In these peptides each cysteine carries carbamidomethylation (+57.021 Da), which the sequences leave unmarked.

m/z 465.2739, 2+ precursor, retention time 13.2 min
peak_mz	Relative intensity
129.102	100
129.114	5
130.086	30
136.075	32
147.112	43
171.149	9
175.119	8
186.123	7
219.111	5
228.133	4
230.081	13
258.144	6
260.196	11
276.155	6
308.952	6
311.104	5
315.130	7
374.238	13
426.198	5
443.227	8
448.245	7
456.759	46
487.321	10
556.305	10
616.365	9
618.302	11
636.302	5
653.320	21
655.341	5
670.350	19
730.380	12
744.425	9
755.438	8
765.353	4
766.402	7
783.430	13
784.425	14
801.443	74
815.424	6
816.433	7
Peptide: KGQELNLK
Reliability: confident, 99%
Mods: none
Formula: C40H72N12O13
Theoretical neutral mass: 928.5342 Da
Error: -1.0 ppm
Intensity explained: 75%
Bonds covered: 7 of 7
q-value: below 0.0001
Protein: DNA-directed RNA polymerase RpoA/D/Rpb3-type domain-containing protein (rpb-3, Q93338)
Position in protein: 161-168
Precursor neutral mass: 928.533 Da
Residues the ladder does not order: none
Identified fragments: 147.112 y1, 260.196 y2, 374.238 y3, 487.321 y4, 616.365 y5, 744.425 y6, 801.443 y7, 186.123 b2, 443.227 b4, 556.305 b5, 670.350 b6, 783.430 b7, 129.102 y1-H2O, 130.086 y1-NH3, 784.425 y7-NH3, 426.198 b4-NH3, 653.320 b6-NH3, 766.402 b7-NH3, 755.438 a7, 456.759 parent-NH3^2+, 228.133 internal LN, 315.130 internal GQE

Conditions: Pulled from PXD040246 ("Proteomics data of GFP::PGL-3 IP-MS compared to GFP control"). Biological source: Caenorhabditis elegans. Experimental condition: material: embryos; treatment: heat stress (26 °C); extract: GFP-Trap immunoprecipitation. Digestion enzyme: trypsin. Fragment spectra were generated by HCD and measured on Orbitrap Exploris 480.